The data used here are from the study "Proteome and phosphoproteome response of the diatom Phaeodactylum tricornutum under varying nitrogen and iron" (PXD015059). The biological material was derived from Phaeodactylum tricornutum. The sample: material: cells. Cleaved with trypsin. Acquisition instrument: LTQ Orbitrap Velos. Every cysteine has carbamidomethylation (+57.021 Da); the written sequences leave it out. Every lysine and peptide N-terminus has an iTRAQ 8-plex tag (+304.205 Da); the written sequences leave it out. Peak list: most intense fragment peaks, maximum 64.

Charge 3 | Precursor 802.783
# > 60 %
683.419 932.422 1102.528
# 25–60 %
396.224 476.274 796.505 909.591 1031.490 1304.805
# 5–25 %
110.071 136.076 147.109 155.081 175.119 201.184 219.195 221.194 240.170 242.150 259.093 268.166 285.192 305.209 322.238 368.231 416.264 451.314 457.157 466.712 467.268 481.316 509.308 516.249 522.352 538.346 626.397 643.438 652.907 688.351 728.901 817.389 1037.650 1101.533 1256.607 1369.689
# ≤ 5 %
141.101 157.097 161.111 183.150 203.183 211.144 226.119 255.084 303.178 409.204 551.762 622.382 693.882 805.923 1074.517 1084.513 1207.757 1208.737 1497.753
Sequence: GNPDEDVAPGLQILGPILQR
How sure: 99%
Alternative assignments: none in contention
Modifications: only the fixed ones
Elemental formula: C99[13C]7H176N29[15N]O33
Monoisotopic mass: 2405.3221 Da
Share of listed intensity explained: 75%
Bonds covered: 16 of 19
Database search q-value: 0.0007
Neutral mass: 2405.327 Da
Identified fragments: 155.081 = int(PG), 175.119 = y(1), 183.150 = int(PI-CO), 211.144 = int(PI), 226.119 = int(APG), 242.150 = int(LQ), 268.166 = int(VAP), 303.178 = y(2), 396.224 = int(PGLQ), 416.264 = y(3), 457.157 = int(PDED), 476.274 = b(2), 509.308 = int(PGLQI), 626.397 = y(5), 652.907 = y(12) 2+, 683.419 = y(6), 688.351 = b(4), 796.505 = y(7), 817.389 = b(5), 909.591 = y(8), 932.422 = b(6), 1031.490 = b(7), 1037.650 = y(9), 1084.513 = b(8)-H2O, 1102.528 = b(8), 1207.757 = y(11), 1256.607 = b(10), 1304.805 = y(12), 1369.689 = b(11), 1497.753 = b(12)